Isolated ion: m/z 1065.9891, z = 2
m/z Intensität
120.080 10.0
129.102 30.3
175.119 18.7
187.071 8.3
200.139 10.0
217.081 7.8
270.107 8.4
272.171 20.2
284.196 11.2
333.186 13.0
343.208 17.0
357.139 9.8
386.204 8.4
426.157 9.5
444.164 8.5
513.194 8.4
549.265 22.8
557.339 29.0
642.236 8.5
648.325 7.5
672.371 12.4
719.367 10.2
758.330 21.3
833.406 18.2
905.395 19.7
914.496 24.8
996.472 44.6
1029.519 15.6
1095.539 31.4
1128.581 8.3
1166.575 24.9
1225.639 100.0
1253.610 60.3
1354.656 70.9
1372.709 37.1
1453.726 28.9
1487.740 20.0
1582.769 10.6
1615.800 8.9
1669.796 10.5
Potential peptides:
1) ESASSSEVTSAVYNAVSEGTR	almost certain
Formula: C86H139N25O38 | Precursor error: -3.6 ppm | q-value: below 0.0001 | Protein: Zinc transporter ZIP6 (Slc39a6, Q8C145) | Protein positions: 187-207 | Residues the ladder does not order: E1-S2, A3-S5, S17-E18, G19-T20
Explained peaks: y1 at 175.119, int. EG at 187.071, b2 at 217.081, b3-18 at 270.107, y3 at 333.186, b4-18 at 357.139, y5 at 549.265, y6 at 648.325, y7 at 719.367, y8 at 833.406, y9 at 996.472, y10 at 1095.539, y11 at 1166.575, y12 at 1253.610, y13 at 1354.656, y14 at 1453.726, y15 at 1582.769, y16 at 1669.796

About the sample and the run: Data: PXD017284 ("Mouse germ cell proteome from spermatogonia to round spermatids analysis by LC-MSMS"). Sample origin: Mus musculus. Sample details: material: male germ cells; time: round spermatids; fraction: fraction 1. The proteins underwent trypsin digestion. Data were collected with HCD fragmentation on Q Exactive HF.